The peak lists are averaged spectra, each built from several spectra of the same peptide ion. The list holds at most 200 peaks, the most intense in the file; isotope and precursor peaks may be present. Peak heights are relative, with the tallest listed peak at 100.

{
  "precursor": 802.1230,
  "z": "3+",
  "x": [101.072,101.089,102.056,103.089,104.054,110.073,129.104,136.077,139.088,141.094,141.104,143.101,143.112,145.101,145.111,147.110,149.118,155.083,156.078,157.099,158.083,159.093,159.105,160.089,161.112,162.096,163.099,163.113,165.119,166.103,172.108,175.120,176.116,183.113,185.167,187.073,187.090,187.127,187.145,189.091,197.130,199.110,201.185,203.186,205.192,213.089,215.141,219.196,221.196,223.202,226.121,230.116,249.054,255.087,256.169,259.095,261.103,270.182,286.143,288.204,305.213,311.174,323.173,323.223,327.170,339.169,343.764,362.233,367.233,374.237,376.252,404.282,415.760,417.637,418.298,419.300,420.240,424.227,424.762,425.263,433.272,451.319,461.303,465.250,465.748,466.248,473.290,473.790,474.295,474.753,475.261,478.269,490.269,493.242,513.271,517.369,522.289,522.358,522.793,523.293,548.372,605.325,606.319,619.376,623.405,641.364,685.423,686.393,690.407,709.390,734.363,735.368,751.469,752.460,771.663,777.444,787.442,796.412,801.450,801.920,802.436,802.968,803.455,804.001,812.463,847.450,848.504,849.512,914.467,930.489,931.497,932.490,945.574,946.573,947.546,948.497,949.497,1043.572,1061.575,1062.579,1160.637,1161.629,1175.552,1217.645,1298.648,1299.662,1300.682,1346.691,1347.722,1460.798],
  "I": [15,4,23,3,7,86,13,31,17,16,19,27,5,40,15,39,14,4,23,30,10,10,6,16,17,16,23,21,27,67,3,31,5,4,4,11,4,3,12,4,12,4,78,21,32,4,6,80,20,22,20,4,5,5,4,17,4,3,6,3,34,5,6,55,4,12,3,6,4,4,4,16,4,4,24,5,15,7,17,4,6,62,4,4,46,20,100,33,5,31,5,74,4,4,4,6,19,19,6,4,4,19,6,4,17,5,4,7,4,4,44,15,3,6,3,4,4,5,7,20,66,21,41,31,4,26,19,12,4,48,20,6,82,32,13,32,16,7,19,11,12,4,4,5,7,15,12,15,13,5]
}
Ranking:
  (+304.21)-DNAEITIVGELPPQTAK(+304.21) (very strong)
Calculated mass: 2403.3471 Da
Intensity explained: 32%
Backbone bonds with an ion: 14 of 16
Annotation:
451.32	y1+
522.36	y2+
623.41	y3+
751.47	y4+
848.50	y5+
424.76	y5++
945.57	y6+
473.29	y6++
420.24	b1+
605.33	b3+
734.36	b4+
847.45	b5+
948.50	b6+
1061.58	b7+
1160.64	b8+
1346.69	b10+
367.23	y4-H2O++
415.76	y5-H2O++
930.49	b6-H2O+
1043.57	b7-H2O+
270.18	int IVG
286.14	int VGE
323.17	int PPQ
327.17	int PQT
101.07	immonium Q
102.06	immonium E
305.21	whole tag
425.26	y5++ isotope
473.79	y6++ isotope
474.30	y6++ 2nd isotope
606.32	b3+ isotope
735.37	b4+ isotope
849.51	y5+ isotope
931.50	b6-H2O+ isotope
932.49	b6-H2O+ 2nd isotope
946.57	y6+ isotope
949.50	b6+ isotope
1062.58	b7+ isotope
1161.63	b8+ isotope

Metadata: Sampled organism(s): Escherichia coli. The method of fragmentation was HCD.